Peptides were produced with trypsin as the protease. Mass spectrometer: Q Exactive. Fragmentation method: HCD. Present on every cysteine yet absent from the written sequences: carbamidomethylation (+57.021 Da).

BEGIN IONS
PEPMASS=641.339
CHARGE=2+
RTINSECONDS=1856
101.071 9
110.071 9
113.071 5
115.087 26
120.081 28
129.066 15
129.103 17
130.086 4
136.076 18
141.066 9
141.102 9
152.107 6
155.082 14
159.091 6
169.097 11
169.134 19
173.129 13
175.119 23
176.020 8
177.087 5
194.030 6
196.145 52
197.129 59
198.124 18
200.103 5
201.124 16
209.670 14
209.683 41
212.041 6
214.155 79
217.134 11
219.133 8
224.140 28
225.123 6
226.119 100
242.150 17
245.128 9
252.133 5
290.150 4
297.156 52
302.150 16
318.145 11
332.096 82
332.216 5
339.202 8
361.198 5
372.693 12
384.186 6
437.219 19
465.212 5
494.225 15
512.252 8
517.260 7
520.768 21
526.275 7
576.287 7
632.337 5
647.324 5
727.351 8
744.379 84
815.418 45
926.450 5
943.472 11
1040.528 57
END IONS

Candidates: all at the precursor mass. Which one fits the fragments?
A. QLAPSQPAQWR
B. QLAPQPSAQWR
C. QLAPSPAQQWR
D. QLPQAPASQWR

D, peptide QLPQAPASQWR.

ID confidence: 99%
Fragment assignments:
y6: 744.38
a2: 214.16
y9: 1040.53
internal-PQA: 297.16
y7: 815.42
b2-18: 224.14
y1: 175.12
y9^2: 520.77
b2: 242.15
y6^2: 372.69
y8: 943.47
a1: 101.07
y9-17^2: 512.25
y6-17: 727.35
b3: 339.20
y4: 576.29
internal-PASQ: 384.19
Imm-W: 159.09
b2-17: 225.12
y5: 647.32
prec-18^2: 632.34
y2: 361.20
y8-17: 926.45